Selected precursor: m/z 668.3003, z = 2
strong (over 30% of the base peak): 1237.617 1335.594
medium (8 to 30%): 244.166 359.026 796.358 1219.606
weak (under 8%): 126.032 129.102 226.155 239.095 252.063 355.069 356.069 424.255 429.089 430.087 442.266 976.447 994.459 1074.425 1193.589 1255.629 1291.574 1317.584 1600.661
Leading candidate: AREESGPS(+79.97)PTPK
Match probability: 0.50
Other possibilities: AREES(+79.97)GPSPTPK (0.10)
Localization is not certain.
Precursor neutral mass: 1334.586 Da
Interpreted peaks under the best match: 1335.594 precursor; 244.166 y2; 796.358 b8-H3PO4; 1074.425 b10-H2O; 994.459 b10-H3PO4; 442.266 y4; 226.155 y2-H2O; 424.255 y4-H2O; 129.102 y1-H2O

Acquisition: The sample was sourced from Exaiptasia diaphana. Sample details: material: whole anemones; extract: TiO2 phosphopeptide enrichment after high pH fractionation. Digestion protease: trypsin. The software merged each recognised isotope cluster into one peak at charge 1.